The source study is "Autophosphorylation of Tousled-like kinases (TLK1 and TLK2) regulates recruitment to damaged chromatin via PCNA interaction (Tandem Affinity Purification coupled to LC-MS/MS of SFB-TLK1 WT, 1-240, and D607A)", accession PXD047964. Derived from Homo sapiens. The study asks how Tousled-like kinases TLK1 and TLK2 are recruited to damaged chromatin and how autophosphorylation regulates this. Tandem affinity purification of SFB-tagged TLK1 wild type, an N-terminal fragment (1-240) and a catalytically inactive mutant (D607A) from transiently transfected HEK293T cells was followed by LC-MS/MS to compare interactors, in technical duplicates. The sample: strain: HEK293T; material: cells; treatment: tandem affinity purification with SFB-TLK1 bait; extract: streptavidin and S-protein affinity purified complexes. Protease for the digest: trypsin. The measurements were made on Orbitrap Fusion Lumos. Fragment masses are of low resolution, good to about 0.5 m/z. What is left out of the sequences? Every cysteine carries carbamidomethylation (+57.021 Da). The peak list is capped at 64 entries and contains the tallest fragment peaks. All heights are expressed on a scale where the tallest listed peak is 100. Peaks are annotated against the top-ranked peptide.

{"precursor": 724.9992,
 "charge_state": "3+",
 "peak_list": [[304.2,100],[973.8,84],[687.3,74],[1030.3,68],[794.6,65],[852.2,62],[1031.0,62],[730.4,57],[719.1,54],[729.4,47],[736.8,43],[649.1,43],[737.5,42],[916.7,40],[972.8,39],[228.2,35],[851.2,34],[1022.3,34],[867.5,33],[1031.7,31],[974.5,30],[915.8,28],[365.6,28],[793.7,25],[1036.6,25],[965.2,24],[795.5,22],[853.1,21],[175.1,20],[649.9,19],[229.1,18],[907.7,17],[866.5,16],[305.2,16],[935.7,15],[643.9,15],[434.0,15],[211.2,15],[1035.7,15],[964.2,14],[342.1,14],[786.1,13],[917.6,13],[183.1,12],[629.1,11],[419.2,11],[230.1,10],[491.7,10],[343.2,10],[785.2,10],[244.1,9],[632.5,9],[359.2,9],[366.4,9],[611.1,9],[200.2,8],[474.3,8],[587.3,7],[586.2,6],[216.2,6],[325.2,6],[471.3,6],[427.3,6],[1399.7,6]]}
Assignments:
- 175.1: y1
- 304.2: y2
- 419.2: y3
- 730.4: y6
- 867.5: y7
- 736.8: y12++
- 794.6: y13++
- 852.2: y14++
- 916.7: y15++
- 973.8: y16++
- 1030.3: y17++
- 687.3: y17+++
- 228.2: b2
- 342.1: b3
- 471.3: b4
- 586.2: b5
- 935.7: b16++
- 211.2: b2-NH3
- 325.2: b3-NH3
- 587.3: b10-H2O++
- 200.2: a2
- 491.7: y12+++ or y8++
- 719.1: parent-H2O+++
Candidate sequences:
- INNEDN(+0.98)SQFKDHPTLN(+0.98)ER [weak]
- INN(+0.98)EDNSQFKDHPTLN(+0.98)ER [very weak]
- INNEDNSQ(+0.98)FKDHPTLN(+0.98)ER [very weak]
- IN(+0.98)NEDNSQFKDHPTLN(+0.98)ER [very weak]
Protein match: Serine/threonine-protein kinase tousled-like 1 (TLK1, Q9UKI8)
Residues: 438-455